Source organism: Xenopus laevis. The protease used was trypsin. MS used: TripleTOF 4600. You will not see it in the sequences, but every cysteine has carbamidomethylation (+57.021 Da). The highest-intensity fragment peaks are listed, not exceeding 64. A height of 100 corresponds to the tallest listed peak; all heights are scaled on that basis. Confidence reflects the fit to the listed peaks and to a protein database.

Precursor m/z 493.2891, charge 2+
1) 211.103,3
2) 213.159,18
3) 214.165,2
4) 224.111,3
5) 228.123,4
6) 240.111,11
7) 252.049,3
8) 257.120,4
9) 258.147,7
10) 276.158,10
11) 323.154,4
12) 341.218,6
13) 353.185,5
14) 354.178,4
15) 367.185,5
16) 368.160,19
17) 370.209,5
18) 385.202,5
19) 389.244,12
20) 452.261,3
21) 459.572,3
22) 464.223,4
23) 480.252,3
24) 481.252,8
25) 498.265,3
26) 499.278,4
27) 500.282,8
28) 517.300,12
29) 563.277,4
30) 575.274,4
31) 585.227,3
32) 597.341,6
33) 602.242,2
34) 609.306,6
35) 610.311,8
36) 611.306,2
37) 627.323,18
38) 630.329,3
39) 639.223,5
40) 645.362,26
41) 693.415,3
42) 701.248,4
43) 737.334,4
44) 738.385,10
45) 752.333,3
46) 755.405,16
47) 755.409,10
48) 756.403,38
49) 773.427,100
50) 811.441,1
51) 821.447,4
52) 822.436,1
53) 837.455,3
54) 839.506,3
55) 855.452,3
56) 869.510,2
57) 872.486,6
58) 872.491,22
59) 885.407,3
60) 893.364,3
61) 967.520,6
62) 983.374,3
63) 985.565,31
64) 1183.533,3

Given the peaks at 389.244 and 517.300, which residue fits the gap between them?
Gap: 128.056 | Match: glutamine (Q) | Residue mass: 128.059

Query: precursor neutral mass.
The neutral mass is 984.564 Da, from (m/z − 1.00728) × 2.

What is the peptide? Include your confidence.
LVQQQLEK
Confidence in the match: confident
Alternatives: none in contention

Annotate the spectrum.
y2	276.16
y3	389.24
y4	517.30
y5	645.36
y6	773.43
y7	872.49
b2	213.16
b3	341.22
b5	597.34
y2-H2O	258.15
y4-NH3	500.28
y6-H2O	755.41
y6-NH3	756.40
y7-NH3	855.45
b4-NH3	452.26
b7-H2O	821.45
b7-NH3	822.44
internal QQL	370.21

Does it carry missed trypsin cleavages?
None were missed.